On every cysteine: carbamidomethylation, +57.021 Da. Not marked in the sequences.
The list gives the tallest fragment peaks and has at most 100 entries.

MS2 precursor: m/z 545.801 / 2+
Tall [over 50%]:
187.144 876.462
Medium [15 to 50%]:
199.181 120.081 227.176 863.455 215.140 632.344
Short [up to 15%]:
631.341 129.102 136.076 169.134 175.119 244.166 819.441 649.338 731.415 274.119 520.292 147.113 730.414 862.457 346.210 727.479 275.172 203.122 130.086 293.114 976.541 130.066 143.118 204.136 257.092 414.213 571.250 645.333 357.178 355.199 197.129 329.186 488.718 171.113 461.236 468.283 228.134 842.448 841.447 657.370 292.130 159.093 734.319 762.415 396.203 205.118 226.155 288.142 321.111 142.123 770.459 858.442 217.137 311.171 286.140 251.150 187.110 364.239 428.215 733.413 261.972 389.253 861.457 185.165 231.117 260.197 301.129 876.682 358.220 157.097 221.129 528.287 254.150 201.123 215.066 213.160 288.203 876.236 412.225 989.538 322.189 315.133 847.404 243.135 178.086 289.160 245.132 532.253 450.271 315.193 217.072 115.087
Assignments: 187.14 a2, 876.46 y8, 215.14 b2, 175.12 y1, 244.17 a3, 819.44 y7, 649.34 y5, 520.29 y4, 357.18 int GGLE, 197.13 b2-H2O, 329.19 b4, 228.13 int LGG, 762.42 y6, 858.44 y8-H2O, 311.17 b4-H2O, 389.25 y3, 254.15 b3-H2O, 288.20 y2, 989.54 y9
Candidate peptides: {"TLGGLEMTLR": 0.99}
Mods: none
Formula: C46H83N13O15S
Theoretical neutral mass: 1089.5852 Da
Explained intensity: 39%
Bond coverage: 9 of 9
Protein match: Hypoxia up-regulated protein 1 (101746297, A0A1L6UW57)

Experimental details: The analysed material came from Bombyx mori. Sample details: material: whole animal; time: egg, freshly laid (white); stage: egg. Cleaved with trypsin. MS instrument: Orbitrap Exploris 480 | fragmentation: HCD.